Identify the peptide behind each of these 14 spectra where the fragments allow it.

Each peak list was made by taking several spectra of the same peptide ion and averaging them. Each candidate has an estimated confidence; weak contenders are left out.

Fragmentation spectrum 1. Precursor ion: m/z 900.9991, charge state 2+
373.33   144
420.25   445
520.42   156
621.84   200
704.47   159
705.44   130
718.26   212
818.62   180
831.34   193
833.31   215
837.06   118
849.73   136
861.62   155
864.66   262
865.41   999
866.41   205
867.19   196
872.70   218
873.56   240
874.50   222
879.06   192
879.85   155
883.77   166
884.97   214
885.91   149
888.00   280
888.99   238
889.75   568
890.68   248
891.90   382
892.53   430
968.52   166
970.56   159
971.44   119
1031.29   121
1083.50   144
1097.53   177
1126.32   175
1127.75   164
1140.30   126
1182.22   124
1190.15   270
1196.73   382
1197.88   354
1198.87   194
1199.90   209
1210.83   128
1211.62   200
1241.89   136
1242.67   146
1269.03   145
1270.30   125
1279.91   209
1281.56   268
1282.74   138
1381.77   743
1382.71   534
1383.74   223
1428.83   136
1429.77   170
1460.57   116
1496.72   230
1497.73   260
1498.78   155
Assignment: [+304.2054]-DGLQLHELAFPTR (confidence 99%)
Intensity explained: 28%; Backbone bonds with an ion: 7 of 12; Source protein: Glutamate synthase 1 [NADH], chloroplastic (GLT1, Q9LV03); Stretches of unproven order: G2-L3, L8-A9, F10-R13
Fragment assignments: {"b1": 420.25, "b4": 718.26, "b5": 831.34, "y7": 833.31, "precursor-H2O^2": 891.90, "b6": 968.52, "y9": 1083.50, "b7": 1097.53, "y10": 1211.62, "b9": 1281.56, "b9 isotope": 1282.74, "y12": 1381.77, "y12 isotope": 1382.71, "a11": 1497.73}

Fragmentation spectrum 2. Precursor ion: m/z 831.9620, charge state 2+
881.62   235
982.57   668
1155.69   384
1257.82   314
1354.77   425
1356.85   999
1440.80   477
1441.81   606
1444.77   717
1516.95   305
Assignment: [+304.2054]-GFIC[+57.0215]AEVMK[+304.2054] (confidence 90%)
Intensity explained: 18%; Backbone bonds with an ion: 2 of 8; Source protein: Obg-like ATPase 1 (YchF1, Q9SA73); Stretches of unproven order: G1-C4, A5-E6, V7-K9
Fragment assignments: {"y5": 881.62, "b6": 982.57}

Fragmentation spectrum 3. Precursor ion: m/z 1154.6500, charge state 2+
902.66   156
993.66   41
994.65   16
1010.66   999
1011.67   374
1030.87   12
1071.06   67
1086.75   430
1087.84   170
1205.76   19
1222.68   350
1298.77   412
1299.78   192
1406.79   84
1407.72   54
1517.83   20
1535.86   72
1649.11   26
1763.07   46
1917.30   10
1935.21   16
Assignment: [+304.2054]-AGINIELAPDPVANQLNVR (confidence 90%)
Intensity explained: 97%; Backbone bonds with an ion: 6 of 18; Source protein: Protease Do-like 8, chloroplastic (DEGP8, Q9LU10); Stretches of unproven order: A1-I3, L7-A8, P9-D10, P11-R19
Fragment assignments: {"b6": 902.66, "y9-NH3": 993.66, "y9-NH3 isotope": 994.65, "y9": 1010.66, "y9 isotope": 1011.67, "b8": 1086.75, "b8 isotope": 1087.84, "y11-NH3": 1205.76, "y11": 1222.68, "b10": 1298.77, "b10 isotope": 1299.78, "y13": 1406.79, "y13 isotope": 1407.72, "y14-H2O": 1517.83, "y14": 1535.86, "y15": 1649.11, "y16": 1763.07}

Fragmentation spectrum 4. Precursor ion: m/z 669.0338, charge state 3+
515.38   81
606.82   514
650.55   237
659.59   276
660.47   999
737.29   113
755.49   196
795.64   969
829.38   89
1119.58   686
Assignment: [+304.2054]-VLEGETGEIQQTIQR (confidence 60%) / anything else (confidence 40%)
Fragment assignments: {"y6-H2O": 755.49, "b12^2": 795.64, "b8": 1119.58}

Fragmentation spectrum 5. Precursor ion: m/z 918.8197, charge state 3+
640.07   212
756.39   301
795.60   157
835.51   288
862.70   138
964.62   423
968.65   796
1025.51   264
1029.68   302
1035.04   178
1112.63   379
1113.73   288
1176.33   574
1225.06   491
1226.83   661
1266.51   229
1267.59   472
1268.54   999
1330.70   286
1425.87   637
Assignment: [+304.2054]-LAQFAELEAFSQFSSDLDK[+304.2054] (confidence 60%) / anything else (confidence 40%)
Fragment assignments: {"b11^2": 756.39, "b5": 835.51, "b6": 964.62, "y6": 968.65, "b16-H2O^2": 1029.68, "y9": 1330.70}

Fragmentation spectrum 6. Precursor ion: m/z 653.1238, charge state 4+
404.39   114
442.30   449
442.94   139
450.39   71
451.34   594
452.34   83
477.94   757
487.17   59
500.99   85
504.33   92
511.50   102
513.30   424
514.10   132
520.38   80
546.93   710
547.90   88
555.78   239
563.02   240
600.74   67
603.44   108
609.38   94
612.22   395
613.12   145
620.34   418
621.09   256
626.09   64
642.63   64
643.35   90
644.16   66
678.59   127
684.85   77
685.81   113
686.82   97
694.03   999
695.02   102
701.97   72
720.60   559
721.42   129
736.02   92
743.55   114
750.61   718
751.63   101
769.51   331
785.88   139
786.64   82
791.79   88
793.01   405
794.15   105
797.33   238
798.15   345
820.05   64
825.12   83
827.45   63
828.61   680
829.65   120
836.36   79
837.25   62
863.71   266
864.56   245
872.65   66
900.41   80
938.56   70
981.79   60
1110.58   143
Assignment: [+304.2054]-VTC[+57.0215]SDATAIFDVAAK[+304.2054]K[+304.2054] (confidence 99%)
Intensity explained: 60%; Backbone bonds with an ion: 11 of 15; Source protein: Glycine dehydrogenase (decarboxylating) 2, mitochondrial (GLDP2, O80988); Stretches of unproven order: T2-A6
Fragment assignments: {"b1": 404.39, "y2^2": 442.30, "y1": 451.34, "y1 isotope": 452.34, "y3^2": 477.94, "b2-H2O": 487.17, "y8^3": 500.99, "y4^2": 513.30, "b8-H2O^2": 546.93, "b8^2": 555.78, "y5^2": 563.02, "b9-H2O^2": 603.44, "b9^2": 612.22, "y12^3 or y6^2": 620.34, "b10^2": 685.81, "y7^2": 694.03, "b11^2": 743.55, "y8^2": 750.61, "y9^2": 785.88, "b12^2": 793.01, "b13^2": 828.61, "b6": 938.56, "b8": 1110.58}

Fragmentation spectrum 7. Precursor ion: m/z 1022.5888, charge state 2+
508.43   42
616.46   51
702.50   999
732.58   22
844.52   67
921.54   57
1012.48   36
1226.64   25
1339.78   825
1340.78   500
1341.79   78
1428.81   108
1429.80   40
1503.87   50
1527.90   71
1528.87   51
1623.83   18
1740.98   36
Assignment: [+304.2054]-VLVDIVSASANATPGLGR (confidence 60%) / anything else (confidence 40%)
Fragment assignments: {"b3": 616.46, "b5": 844.52, "b7-H2O": 1012.48, "y15": 1428.81, "y15 isotope": 1429.80, "y17-NH3": 1623.83}

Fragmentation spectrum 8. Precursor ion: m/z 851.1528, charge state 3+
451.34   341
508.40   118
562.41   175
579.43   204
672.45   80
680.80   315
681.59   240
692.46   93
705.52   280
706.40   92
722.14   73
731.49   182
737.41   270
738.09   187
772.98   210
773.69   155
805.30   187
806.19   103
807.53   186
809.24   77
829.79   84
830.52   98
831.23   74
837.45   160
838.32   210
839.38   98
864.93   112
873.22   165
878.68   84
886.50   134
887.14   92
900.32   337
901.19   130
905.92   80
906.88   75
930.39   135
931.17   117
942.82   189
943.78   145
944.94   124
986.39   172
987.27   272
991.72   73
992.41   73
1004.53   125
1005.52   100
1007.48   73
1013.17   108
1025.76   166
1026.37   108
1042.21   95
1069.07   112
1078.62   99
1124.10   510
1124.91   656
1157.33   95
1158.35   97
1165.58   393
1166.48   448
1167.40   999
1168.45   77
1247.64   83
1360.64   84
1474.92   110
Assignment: [+304.2054]-AEIISSVDQLIAEADIQK[+304.2054] (confidence 90%)
Intensity explained: 30%; Backbone bonds with an ion: 11 of 17; Source protein: Endoribonuclease YBEY, chloroplastic (YBEY, Q8L5Z4); Stretches of unproven order: A1-I4, S5-V7, D8-Q9
Fragment assignments: {"y1": 451.34, "y2-NH3": 562.41, "y2": 579.43, "b10^2": 680.80, "y3": 692.46, "b4": 731.49, "b11^2": 737.41, "b12^2": 772.98, "y4": 807.53, "b13^2": 837.45, "b14^2": 873.22, "y5": 878.68, "b15^2": 930.39, "b16^2": 987.27, "b7": 1004.53, "b7 isotope": 1005.52, "y6": 1007.48, "b17-H2O^2": 1042.21, "y7": 1078.62, "b9": 1247.64, "b10": 1360.64}

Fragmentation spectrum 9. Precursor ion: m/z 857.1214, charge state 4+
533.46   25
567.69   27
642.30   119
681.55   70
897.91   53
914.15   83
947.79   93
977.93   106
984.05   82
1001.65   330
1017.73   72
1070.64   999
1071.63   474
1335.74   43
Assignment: [+304.2054]-GSGSSGSDGSSGEGTSGTEQTPEAEFEEASGSR (confidence 60%) / anything else (confidence 40%)
Fragment assignments: {"y18-H2O^2 or y18-NH3^2": 947.79}

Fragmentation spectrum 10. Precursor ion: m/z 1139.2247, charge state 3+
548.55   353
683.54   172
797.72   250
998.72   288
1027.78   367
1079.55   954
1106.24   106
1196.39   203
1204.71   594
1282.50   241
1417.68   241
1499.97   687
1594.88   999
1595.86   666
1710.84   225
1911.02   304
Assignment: [+304.2054]-LIAFYDDNHISIDGDTEIAFTENVDQR (confidence 60%) / anything else (confidence 40%)
Fragment assignments: {"b11^2": 797.72, "b6": 1027.78, "y9": 1079.55, "b19^2": 1204.71, "y26^2 or b24^2": 1499.97, "y14": 1594.88, "y14 isotope": 1595.86}

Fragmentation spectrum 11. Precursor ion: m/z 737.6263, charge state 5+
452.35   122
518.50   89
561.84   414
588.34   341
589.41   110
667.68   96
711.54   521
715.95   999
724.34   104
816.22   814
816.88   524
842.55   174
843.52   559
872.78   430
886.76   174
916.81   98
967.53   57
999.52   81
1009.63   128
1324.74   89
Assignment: [+304.2054]-AVLAALPSIFPQIESVLLSPQEPFPHFK[+304.2054] (confidence 90%)
Intensity explained: 63%; Backbone bonds with an ion: 7 of 27; Source protein: Lipoxygenase 2, chloroplastic (LOX2, P38418); Stretches of unproven order: A1-L3, A4-L6, P7-S8, I9-V16, L18-S19, Q21-K28
Fragment assignments: {"b3": 588.34, "b3 isotope": 589.41, "y8^2": 667.68, "y9^2": 715.95, "y11^2": 816.22, "b6": 843.52, "y12^2": 872.78, "y20^3": 886.76, "a8": 999.52, "b8-H2O or y24^3": 1009.63}

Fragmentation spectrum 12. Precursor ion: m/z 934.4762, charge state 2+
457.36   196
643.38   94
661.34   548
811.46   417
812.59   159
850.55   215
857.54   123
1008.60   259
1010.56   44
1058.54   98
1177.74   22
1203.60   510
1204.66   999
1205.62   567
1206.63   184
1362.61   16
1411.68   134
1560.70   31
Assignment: [+304.2054]-GGSTGYDN[+0.9840]AVALPAGGR (confidence 90%)
Intensity explained: 54%; Backbone bonds with an ion: 4 of 16; Stretches of unproven order: G1-S3, T4-G5, Y6-N8, A9-L12, P13-R17
Fragment assignments: {"y5": 457.36, "y9": 811.46, "y9 isotope": 812.59, "y12": 1204.66, "y12 isotope": 1205.62, "y14": 1362.61, "b12": 1411.68}

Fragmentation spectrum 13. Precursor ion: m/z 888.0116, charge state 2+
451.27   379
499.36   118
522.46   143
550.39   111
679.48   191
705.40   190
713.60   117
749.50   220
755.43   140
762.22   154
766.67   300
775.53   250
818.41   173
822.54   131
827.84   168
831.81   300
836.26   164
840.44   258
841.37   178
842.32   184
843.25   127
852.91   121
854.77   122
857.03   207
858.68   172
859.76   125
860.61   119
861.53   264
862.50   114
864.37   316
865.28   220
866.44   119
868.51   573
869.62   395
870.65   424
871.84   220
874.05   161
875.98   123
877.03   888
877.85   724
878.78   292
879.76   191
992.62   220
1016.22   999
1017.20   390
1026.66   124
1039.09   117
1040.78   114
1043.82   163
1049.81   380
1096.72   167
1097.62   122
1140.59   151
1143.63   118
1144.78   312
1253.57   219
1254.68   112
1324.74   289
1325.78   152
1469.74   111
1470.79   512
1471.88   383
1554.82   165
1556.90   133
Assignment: [+304.2054]-SSAESLFNLAK[+304.2054] (confidence 99%)
Intensity explained: 19%; Backbone bonds with an ion: 6 of 10; Stretches of unproven order: S1-A3, S5-F7
Fragment assignments: {"y1 or a2": 451.27, "y2": 522.46, "b3": 550.39, "b4": 679.48, "y4": 749.50, "b6-H2O": 861.53, "b6-H2O isotope": 862.50, "y6-NH3": 992.62, "b7": 1026.66, "y7": 1096.72, "y7 isotope": 1097.62, "b8": 1140.59, "b9": 1253.57, "b9 isotope": 1254.68, "b10": 1324.74, "b10 isotope": 1325.78}

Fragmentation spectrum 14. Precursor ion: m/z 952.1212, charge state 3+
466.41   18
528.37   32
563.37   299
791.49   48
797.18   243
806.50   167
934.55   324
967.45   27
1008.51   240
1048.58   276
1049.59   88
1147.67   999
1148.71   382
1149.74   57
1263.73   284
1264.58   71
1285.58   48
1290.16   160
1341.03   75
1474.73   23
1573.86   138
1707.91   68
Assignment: [+304.2054]-QSTQEAVVDPDVTATSN[+0.9840]GDASAETR (confidence 90%)
Intensity explained: 78%; Backbone bonds with an ion: 11 of 24; Source protein: Ribonuclease TUDOR 2 (TSN2, Q9FLT0); Stretches of unproven order: Q1-V7, P10-D11, T13-T15, G18-A20, S21-E23
Fragment assignments: {"y5": 563.37, "y16^2": 797.18, "y8": 806.50, "b16^2": 967.45, "y10": 1008.51, "b7": 1048.58, "b7 isotope": 1049.59, "b8": 1147.67, "b8 isotope": 1148.71, "b23^2": 1290.16, "b24^2": 1341.03, "b11": 1474.73, "b12": 1573.86, "y17": 1707.91}

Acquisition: Sampled organism(s): Arabidopsis thaliana. Precursor fragmentation: CID. MS2 resolution: low (0.5 m/z tolerance).